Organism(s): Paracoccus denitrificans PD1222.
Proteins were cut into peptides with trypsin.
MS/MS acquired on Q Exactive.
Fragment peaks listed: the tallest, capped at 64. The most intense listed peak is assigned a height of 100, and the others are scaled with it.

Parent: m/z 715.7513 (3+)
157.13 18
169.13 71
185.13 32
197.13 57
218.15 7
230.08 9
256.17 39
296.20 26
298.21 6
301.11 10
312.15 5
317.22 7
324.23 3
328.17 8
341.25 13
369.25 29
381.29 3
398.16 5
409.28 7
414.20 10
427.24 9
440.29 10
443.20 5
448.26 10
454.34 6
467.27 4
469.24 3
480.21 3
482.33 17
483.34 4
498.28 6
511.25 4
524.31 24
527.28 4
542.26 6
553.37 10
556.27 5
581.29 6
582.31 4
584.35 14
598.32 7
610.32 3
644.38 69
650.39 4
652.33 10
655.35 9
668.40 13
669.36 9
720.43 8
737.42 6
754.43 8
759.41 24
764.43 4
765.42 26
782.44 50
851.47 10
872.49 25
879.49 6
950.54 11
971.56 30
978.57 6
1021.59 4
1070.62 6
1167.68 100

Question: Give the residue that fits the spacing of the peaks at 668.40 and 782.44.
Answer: The observed gap, 114.04, agrees with the residue mass of asparagine (N), 114.04.

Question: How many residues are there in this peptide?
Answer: The peptide has 21 residues.

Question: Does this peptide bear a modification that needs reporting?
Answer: None.

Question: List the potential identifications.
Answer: LAALLADNPVPVVLDPVMVAK
Estimated probability: 0.99
Other candidates: -

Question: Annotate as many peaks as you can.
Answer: {"y2+": 218.15, "y3+": 317.22, "y4+": 448.26, "y6+": 644.38, "y7+": 759.41, "y8+": 872.49, "y9+": 971.56, "y10+": 1070.62, "y11+": 1167.68, "y11++": 584.35, "b2+": 185.13, "b3+": 256.17, "b4+": 369.25, "b5+": 482.33, "b6+": 553.37, "b7+": 668.40, "b8+": 782.44, "b9+": 879.49, "b10+": 978.57, "b7-H2O+": 650.39, "b8-H2O+": 764.43, "b8-NH3+": 765.42, "a2+": 157.13, "a4+": 341.25, "a5+": 454.34, "int(PV-CO)": 169.13, "int(PV)": 197.13, "int(DN)": 230.08, "int(VPV)": 296.20, "int(ALL)": 298.21, "int(ADN)": 301.11, "int(DPV)": 312.15, "int(PVM)": 328.17, "int(PVVL)": 409.28, "int(LADN)": 414.20, "int(PVMV)": 427.24, "int(DPVM)": 443.20, "int(PVMVA)": 498.28, "int(PVVLD)": 524.31}

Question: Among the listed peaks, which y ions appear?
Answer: y2, y3, y4, y6, y7, y8, y9, y10 and y11.

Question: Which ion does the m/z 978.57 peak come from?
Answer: At m/z 978.57 the ion is b10+, which denotes the first 10 residues (LAALLADNPV), charge 1+.